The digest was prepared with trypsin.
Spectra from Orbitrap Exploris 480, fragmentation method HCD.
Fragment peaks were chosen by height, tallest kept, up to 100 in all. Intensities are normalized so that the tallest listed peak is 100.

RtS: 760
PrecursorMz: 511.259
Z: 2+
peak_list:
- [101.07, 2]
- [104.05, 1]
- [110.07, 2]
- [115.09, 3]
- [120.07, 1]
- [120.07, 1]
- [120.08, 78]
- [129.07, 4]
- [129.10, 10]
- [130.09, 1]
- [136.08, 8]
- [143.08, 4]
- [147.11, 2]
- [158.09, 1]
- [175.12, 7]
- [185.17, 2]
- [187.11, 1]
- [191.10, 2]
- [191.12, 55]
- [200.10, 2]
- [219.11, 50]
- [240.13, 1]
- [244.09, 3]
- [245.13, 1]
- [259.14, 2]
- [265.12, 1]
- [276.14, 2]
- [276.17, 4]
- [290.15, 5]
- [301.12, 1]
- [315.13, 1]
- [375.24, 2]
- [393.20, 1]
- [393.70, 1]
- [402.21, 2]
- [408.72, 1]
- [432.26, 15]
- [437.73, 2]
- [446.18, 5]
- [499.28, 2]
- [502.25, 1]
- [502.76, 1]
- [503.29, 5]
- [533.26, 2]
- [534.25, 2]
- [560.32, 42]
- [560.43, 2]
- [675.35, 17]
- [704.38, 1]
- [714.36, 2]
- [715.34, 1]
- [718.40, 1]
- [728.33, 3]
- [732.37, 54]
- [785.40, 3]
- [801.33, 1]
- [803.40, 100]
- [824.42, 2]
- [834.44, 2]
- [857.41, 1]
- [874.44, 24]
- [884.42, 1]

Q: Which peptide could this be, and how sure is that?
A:
#1 FAAGDGAGVTR | confident

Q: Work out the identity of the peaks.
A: 803.40 y(9); 120.08 imm(F); 191.12 a(2); 732.37 y(8); 219.11 b(2); 560.32 y(6); 874.44 y(10); 675.35 y(7); 432.26 y(4); 175.12 y(1); 290.15 b(3); 503.29 y(5); 143.08 int(AA); 129.07 int(AG); 276.17 y(2); 785.40 y(9)-H2O; 244.09 int(AGD); 115.09 int(AA-CO); 375.24 y(3); 402.21 y(9)^2; 437.73 y(10)^2; 101.07 int(AG-CO); 714.36 y(8)-H2O; 200.10 int(AAG); 259.14 y(2)-NH3; 715.34 y(8)-NH3; 315.13 int(AAGD); 393.20 y(9)-H2O^2; 857.41 y(10)-NH3; 502.25 precursor-H2O^2; 301.12 int(AGDG); 158.09 y(1)-NH3

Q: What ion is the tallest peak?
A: The identity of the m/z 803.40 peak is y(9): the last 9 residues (AGDGAGVTR), charge 1+.

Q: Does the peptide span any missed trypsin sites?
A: It has none.

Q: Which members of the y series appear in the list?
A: y1, y2, y3, y4, y5, y6, y7, y8, y9 and y10.